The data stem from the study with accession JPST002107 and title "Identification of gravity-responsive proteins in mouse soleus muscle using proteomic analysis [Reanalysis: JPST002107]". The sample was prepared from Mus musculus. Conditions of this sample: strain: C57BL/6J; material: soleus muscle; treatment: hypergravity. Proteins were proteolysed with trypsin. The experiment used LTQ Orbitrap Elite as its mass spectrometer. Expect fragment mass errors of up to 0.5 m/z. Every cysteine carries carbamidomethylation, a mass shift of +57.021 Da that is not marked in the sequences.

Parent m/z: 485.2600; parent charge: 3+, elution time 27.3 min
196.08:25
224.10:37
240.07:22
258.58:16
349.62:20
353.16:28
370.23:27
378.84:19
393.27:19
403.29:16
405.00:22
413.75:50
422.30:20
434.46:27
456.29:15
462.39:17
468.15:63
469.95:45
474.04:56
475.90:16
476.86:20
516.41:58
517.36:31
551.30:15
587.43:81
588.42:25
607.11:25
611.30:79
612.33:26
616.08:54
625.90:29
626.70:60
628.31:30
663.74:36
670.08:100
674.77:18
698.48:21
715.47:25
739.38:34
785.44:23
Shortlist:
* QLE[Dehydrated]EEQQALQKK (likely, 65%)
* QLEE[Dehydrated]EQQALQKK (unlikely, 10%)
* QLEEE[Dehydrated]QQALQKK (unlikely, 10%)
* other (unlikely, 15%)
These differ only in where the modification sits.
Measured neutral mass: 1452.758 Da
Peak labels (first sequence): y3 (403.29); y4 (516.41); y5 (587.43); y6 (715.47); y7++ (422.30); y9++ (551.30); y10++ (607.11); y10+++ (405.00); y11++ (663.74); b3 (353.16); b5 (611.30); b6 (739.38); b6++ (370.23); b7++ (434.46); b8++ (469.95); y6-NH3 (698.48); y5 13C (588.42); b5 13C (612.33)